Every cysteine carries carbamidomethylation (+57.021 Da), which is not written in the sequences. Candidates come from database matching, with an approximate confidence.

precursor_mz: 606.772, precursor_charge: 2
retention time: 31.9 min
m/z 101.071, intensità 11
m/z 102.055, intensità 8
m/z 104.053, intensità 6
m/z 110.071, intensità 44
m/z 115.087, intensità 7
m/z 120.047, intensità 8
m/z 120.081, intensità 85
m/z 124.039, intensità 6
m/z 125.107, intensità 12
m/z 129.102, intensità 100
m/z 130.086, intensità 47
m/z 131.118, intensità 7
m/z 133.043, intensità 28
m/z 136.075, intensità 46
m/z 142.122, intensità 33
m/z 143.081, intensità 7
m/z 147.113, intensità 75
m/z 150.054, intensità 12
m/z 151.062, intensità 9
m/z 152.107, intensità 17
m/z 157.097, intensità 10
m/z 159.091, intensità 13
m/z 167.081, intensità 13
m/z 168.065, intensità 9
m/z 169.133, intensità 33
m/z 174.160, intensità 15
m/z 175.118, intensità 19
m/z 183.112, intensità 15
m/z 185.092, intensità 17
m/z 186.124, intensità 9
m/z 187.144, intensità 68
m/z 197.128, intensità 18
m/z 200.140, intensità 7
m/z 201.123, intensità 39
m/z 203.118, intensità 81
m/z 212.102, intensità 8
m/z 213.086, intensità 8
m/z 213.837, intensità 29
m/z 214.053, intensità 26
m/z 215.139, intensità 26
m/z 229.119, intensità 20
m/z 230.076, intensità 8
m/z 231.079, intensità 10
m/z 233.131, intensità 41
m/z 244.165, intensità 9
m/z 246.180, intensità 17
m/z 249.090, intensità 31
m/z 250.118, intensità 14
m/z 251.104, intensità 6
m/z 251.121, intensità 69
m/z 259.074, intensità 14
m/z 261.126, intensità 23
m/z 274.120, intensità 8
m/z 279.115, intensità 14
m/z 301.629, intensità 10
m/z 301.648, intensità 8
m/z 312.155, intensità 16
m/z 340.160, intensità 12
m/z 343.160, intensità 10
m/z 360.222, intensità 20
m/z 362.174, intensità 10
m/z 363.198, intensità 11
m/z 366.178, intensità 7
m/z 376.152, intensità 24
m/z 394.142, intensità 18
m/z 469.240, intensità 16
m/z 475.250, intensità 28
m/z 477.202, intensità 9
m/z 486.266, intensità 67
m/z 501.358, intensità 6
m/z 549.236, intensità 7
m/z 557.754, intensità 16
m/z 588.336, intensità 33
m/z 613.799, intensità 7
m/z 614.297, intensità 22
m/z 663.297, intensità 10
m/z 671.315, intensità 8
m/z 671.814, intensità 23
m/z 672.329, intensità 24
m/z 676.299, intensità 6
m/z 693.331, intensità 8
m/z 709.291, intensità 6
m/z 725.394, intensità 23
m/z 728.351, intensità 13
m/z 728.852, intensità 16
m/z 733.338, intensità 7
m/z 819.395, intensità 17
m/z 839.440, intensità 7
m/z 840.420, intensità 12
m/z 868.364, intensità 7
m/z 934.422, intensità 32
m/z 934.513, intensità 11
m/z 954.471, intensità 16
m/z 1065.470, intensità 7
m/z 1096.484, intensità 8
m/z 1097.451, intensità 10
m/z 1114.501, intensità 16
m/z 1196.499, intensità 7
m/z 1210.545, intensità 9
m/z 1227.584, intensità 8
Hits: {"FMDFGEPNQK": "near certain"}
Modifications: none; Calculated monoisotopic mass: 1211.5281 Da; Intensity explained: 31%; Cleavages seen: 6 of 9; Peptide ends: one end was not made by the enzyme; Order taken from the database: G5-E6, P7-Q9
Marked peaks: 147.113 y1, 486.266 y4, 672.329 y6, 819.395 y7, 934.422 y8, 1065.470 y9, 279.115 b2, 394.142 b3, 129.102 y1-H2O, 130.086 y1-NH3, 469.240 y4-NH3, 251.121 a2, 340.160 PNQ internal, 101.071 immonium Q, 102.055 immonium E, 104.053 immonium M, 120.081 immonium F

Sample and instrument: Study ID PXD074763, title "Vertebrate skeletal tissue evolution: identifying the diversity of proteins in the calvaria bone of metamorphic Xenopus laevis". Organism(s): Xenopus laevis. Experimental condition: material: calvaria bone (frontoparietal); time: stage NF60 (metamorphic tadpole). Enzymatic digestion was performed using trypsin. Mass spectrometer: Q Exactive HF-X. Fragmentation method: HCD.